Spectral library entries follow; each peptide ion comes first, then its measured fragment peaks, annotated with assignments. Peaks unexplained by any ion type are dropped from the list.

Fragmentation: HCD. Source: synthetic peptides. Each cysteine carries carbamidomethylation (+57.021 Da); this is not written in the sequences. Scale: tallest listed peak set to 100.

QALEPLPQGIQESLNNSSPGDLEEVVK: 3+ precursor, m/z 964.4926
129.101,9.8(y1-H2O) 147.113,18.7(y1) 246.181,15.7(y2) 424.218,9.4(b4-H2O) 442.229,40.5(b4) 474.294,9.4(y4) 493.264,31.5(y9++) 536.777,9.8(y10++) 652.369,75.0(b6) 888.453,10.3(y8)
922.954,23.9(y17++) 934.492,9.7(b9) 985.521,100.0(y9) 1047.585,32.5(b10) 1072.554,36.0(y10) 1112.041,20.3(y21-NH3++) 1120.562,62.3(y21++) 1159.591,25.6(y11) 1168.561,9.9(y22-NH3++) 1175.628,9.0(b11)
1217.117,15.9(y23-NH3++) 1225.634,27.5(y23++) 1273.619,12.1(y12) 1304.681,11.8(b12) 1387.674,18.9(y13)
Estimated confidence: confident, 99%

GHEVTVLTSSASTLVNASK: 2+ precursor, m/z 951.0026
195.088,28.6(b2) 234.146,15.0(y2) 324.131,39.6(b3) 419.225,36.8(y4) 423.199,53.4(b4) 524.250,37.6(b5) 605.308,38.1(b6-H2O) 623.314,76.3(b6) 631.380,13.1(y6) 736.398,89.7(b7)
819.452,48.7(y8) 837.453,51.8(b8) 890.497,29.1(y9) 906.454,11.9(b9-H2O) 924.485,19.4(b9) 942.007,70.1(p-H2O++) 942.493,97.3(p-NH3++) 977.540,29.5(y10) 1064.556,76.0(y11) 1165.597,100.0(y12)
1278.683,91.2(y13) 1377.757,27.2(y14) 1478.817,40.3(y15) 1482.785,24.8(b15) 1667.884,10.4(b17) 1706.931,24.2(y17)
Estimated confidence: confident, 99%

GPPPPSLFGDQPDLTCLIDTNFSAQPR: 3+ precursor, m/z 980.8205
175.119,13.4(y1) 272.172,84.5(y2) 400.229,32.7(y3) 471.266,23.3(y4) 558.299,41.4(y5) 646.354,10.2(b7) 705.367,31.3(y6) 793.427,27.3(b8) 819.410,32.3(y7) 920.459,33.7(y8)
924.452,10.8(y16++) 1017.471,9.6(y9-H2O) 1018.464,9.8(y9-NH3) 1035.484,100.0(y9) 1093.530,44.5(b11) 1148.569,60.2(y10) 1261.646,16.9(y11) 1305.612,19.7(b13) 1418.695,21.3(b14) 1501.743,10.9(b15-H2O)
1502.725,9.8(b15-NH3) 1519.741,19.0(b15) 1792.858,12.5(b17) 1905.948,11.1(b18)
Estimated confidence: fairly confident, 90%